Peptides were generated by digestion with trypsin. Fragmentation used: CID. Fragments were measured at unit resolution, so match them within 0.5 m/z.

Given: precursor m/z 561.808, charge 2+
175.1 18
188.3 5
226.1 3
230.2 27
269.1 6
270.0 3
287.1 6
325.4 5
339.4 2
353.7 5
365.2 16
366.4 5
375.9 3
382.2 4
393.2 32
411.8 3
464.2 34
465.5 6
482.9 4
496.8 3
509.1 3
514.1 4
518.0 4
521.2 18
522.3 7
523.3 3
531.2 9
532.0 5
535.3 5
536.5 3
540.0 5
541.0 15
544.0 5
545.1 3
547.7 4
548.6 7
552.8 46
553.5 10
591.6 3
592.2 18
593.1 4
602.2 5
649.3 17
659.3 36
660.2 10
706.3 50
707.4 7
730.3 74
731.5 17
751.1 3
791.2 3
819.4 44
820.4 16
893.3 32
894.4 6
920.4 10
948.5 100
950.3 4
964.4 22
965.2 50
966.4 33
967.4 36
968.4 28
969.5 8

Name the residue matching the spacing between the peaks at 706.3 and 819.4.
Measured gap 113.1 versus residue mass 113.1: a match to leucine or isoleucine (L/I).

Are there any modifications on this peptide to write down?
Yes, record a TMT 6/10/11-plex tag on the N-terminus.

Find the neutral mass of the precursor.
1121.601 Da [(m/z − 1.00728) × 2].

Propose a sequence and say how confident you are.
[TMT6plex]-YAGAGGLER
Estimated confidence: 0.99
Next best: -

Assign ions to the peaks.
y(1)	175.1
y(2)-NH3	287.1
a(1)	365.2
b(1)	393.2
b(2)	464.2
y(5)-NH3	514.1
b(3)	521.2
b(3) isotope	522.3
y(5)	531.2
p-H2O^2	552.8
b(4)	592.2
b(4) isotope	593.1
y(6)	602.2
b(5)	649.3
y(7)	659.3
y(7) isotope	660.2
b(6)	706.3
b(6) isotope	707.4
y(8)	730.3
y(8) isotope	731.5
b(7)	819.4
b(7) isotope	820.4
a(8)	920.4
b(8)	948.5

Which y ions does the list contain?
y1, y5, y6, y7 and y8.

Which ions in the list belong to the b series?
b1, b2, b3, b4, b5, b6, b7 and b8.

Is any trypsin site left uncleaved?
There are none.

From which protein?
Uncharacterized protein C6orf132 (C6orf132, Q5T0Z8), residues 1045 to 1053.